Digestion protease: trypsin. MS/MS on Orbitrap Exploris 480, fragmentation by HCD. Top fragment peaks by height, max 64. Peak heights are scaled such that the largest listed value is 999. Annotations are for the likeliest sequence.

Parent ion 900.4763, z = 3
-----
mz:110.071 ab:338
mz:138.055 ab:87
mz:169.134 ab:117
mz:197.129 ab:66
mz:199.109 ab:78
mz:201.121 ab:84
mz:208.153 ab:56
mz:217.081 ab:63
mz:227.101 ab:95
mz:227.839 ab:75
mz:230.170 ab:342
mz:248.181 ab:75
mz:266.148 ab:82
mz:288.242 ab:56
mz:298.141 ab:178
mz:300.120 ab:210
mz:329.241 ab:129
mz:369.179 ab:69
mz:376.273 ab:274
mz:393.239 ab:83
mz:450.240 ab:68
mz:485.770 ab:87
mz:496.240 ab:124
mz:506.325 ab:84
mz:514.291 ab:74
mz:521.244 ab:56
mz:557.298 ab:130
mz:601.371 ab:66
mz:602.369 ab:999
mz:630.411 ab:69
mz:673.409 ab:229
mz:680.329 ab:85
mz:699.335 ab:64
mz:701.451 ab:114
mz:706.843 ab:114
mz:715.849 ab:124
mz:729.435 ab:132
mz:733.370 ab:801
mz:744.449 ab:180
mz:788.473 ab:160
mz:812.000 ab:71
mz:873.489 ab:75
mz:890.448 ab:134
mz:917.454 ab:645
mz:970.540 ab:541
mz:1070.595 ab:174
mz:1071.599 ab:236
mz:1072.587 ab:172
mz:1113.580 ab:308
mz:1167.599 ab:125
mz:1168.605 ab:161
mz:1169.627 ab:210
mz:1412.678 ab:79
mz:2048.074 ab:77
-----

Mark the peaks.
int. PV-CO 169.13
int. PV 197.13
int. TP 199.11
int. TV 201.12
int. SE 217.08
int. EP 227.10
tag ion 230.17
int. PEA 298.14
int. PEAA 369.18
y1 376.27
b1 393.24
y7++ 485.77
y3 602.37
y4 673.41
b5 733.37
y5 744.45
y6 873.49
b7 917.45
y7 970.54
y8 1071.60
b9 1113.58
b12-H2O 1412.68

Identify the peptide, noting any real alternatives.
(tmt)-YGPGEPSPVSETVVTPEAAPEK(tmt)
Est. probability: 99%

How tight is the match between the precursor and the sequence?
theoretical_mz=900.4775; error=-1.4 ppm.

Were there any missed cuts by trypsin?
Missed cleavages: none.

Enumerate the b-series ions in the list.
b1, b5, b7 and b9.